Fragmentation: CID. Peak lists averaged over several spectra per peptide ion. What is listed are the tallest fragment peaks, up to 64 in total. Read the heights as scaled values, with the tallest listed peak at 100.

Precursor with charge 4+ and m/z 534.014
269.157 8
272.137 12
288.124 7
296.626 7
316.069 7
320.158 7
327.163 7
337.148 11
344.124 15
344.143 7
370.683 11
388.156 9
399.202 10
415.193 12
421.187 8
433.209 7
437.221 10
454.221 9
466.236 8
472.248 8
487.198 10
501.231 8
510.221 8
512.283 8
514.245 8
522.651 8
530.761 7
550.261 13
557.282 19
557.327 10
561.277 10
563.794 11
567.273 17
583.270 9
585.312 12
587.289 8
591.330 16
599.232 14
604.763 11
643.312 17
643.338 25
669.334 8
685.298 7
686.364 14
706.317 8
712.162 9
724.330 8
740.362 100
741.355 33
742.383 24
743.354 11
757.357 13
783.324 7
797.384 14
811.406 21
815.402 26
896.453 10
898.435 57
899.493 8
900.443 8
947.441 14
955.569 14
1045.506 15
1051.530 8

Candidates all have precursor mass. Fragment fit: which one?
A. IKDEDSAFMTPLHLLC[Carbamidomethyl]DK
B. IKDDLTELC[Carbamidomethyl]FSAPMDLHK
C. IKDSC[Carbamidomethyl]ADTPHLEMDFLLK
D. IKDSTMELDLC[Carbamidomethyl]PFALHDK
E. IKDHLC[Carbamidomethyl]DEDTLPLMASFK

The answer is B. How many b and y ions does each candidate match? 1 for A, 12 for B, 0 for C, 3 for D and 2 for E.

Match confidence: 99%
Matched peaks:
| m/z | ion |
|---|---|
| 344.124 | int(PMD) |
| 344.143 | int(DDL) |
| 370.683 | y6++ |
| 399.202 | b7-H2O++ |
| 421.187 | int(LC[Carbamidomethyl]F) |
| 454.221 | b4-H2O |
| 472.248 | b4 |
| 512.283 | y4 |
| 514.245 | y9-H2O++ |
| 557.327 | a5 |
| 585.312 | b5 |
| 643.312 | y5 |
| 669.334 | b6-NH3 |
| 686.364 | b6 |
| 724.330 | y12++ |
| 740.362 | y6 |
| 741.355 | y6 iso1 |
| 797.384 | b7-H2O |
| 811.406 | y7 |
| 815.402 | b7 |
| 898.435 | y8 |
| 1045.506 | y9 |